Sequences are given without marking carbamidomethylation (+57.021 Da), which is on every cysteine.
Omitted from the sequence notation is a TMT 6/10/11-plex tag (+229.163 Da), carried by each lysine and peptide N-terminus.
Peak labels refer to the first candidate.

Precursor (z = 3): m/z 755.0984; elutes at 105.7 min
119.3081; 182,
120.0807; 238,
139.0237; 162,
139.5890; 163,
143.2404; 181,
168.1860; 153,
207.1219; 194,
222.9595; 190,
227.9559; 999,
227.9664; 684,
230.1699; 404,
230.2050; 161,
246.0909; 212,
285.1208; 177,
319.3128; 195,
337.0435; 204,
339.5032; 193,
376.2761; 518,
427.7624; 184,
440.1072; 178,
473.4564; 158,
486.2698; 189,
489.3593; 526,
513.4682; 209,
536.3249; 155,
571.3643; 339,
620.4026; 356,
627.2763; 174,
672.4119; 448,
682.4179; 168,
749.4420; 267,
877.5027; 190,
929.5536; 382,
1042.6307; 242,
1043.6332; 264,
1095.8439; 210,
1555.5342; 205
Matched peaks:
y1	376.28
y2	489.36
y3	620.40
y4	749.44
y5	877.50
b3	571.36
b4	672.41
b7	929.55
b8	1042.63
intact tag	230.17
b8 iso1	1043.63
Candidate peptides:
1. VLETLSGLMNVQEMIK, near certain, 99%
Modified residues: only the fixed ones
Theoretical neutral mass: 2262.2733 Da
Mass error: +0.0 ppm
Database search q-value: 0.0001

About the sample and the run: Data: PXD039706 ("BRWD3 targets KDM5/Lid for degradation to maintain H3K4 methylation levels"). The sample originates from Drosophila melanogaster. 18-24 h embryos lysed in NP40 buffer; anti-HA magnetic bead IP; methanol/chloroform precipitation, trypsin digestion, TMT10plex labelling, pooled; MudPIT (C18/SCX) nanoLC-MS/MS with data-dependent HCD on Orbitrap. Sample details: material: embryos; time: 18-24 h after egg laying; extract: anti-HA immunoprecipitation; mixed conditions: BRWD3-HA IP and Oregon-R control IP, 3 replicates each. Peptides were generated by digestion with trypsin. Mass spectrometer Orbitrap Fusion, fragmentation HCD.